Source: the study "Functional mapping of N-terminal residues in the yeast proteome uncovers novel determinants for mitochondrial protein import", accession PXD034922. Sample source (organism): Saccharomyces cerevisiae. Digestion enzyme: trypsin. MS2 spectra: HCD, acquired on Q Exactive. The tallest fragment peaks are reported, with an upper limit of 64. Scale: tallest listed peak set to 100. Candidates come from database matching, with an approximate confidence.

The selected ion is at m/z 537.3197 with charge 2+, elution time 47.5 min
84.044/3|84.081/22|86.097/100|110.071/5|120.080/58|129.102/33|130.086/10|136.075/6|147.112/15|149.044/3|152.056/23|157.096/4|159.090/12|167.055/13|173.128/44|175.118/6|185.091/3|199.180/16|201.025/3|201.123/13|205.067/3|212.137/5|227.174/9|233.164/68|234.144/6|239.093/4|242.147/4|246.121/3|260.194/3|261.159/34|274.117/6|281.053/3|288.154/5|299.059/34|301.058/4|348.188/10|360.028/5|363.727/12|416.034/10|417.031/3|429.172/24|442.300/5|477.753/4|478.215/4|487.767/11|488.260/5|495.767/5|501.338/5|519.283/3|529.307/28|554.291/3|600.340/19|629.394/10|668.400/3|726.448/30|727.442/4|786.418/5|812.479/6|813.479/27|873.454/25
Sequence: FLSPGAAGLIK
Probability: 99%
Runners-up: nothing close
Mods: none
Monoisotopic mass: 1072.6281 Da
Precursor error: -3.0 ppm
Intensity explained: 63%
Bonds covered: 6 of 10
Taxon: Saccharomyces cerevisiae
Fragment ions: [(86.097, "L/I immonium"), (233.164, "a2"), (120.080, "F immonium"), (173.128, "internal LS-CO"), (261.159, "b2"), (129.102, "y1-H2O"), (726.448, "y8"), (813.479, "y9"), (84.081, "K-NH3 immonium"), (199.180, "internal LI-CO"), (147.112, "y1"), (201.123, "internal LS"), (363.727, "y8++"), (629.394, "y7"), (130.086, "y1-NH3"), (348.188, "b3"), (227.174, "internal LI"), (501.338, "y5"), (242.147, "internal AGL"), (157.096, "internal SP-CO"), (185.091, "internal SP"), (260.194, "y2")]